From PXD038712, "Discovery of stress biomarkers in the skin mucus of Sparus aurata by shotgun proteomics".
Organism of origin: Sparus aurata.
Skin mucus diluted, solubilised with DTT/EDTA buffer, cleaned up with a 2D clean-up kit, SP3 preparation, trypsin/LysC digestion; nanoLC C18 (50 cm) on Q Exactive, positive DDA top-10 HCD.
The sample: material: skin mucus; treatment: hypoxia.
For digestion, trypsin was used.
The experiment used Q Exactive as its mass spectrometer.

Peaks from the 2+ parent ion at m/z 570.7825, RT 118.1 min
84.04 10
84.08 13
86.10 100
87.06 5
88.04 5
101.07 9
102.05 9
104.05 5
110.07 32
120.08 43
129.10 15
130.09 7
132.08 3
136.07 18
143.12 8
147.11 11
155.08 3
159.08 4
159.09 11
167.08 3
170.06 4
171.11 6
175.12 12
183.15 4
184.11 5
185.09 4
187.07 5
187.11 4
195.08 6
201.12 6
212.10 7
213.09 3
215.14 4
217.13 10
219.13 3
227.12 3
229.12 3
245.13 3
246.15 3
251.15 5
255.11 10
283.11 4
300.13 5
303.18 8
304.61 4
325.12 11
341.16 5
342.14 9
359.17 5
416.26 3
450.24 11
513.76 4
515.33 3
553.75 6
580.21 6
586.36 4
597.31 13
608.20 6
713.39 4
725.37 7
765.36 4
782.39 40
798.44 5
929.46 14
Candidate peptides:
* NPFGQFFGAR (almost certain)
Chemical formula: C54H73N15O13
Mass error: -0.7 ppm
Explained intensity: 36%
Bonds covered: 9 of 9
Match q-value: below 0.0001
Measured neutral mass: 1139.550 Da
Order taken from the database: none
Marked peaks: 120.08 [F immonium] | 782.39 [y7] | 929.46 [y8] | 597.31 [y5] | 175.12 [y1] | 450.24 [y4] | 84.04 [Q-NH3 immonium] | 101.07 [Q immonium] | 342.14 [b3-NH3] | 303.18 [y3] | 725.37 [y6] | 212.10 [b2] | 195.08 [b2-NH3] | 87.06 [a1] | 341.16 [b3-H2O] | 359.17 [b3] | 184.11 [a2] | 513.76 [y9++] | 765.36 [y7-NH3] | 246.15 [y2]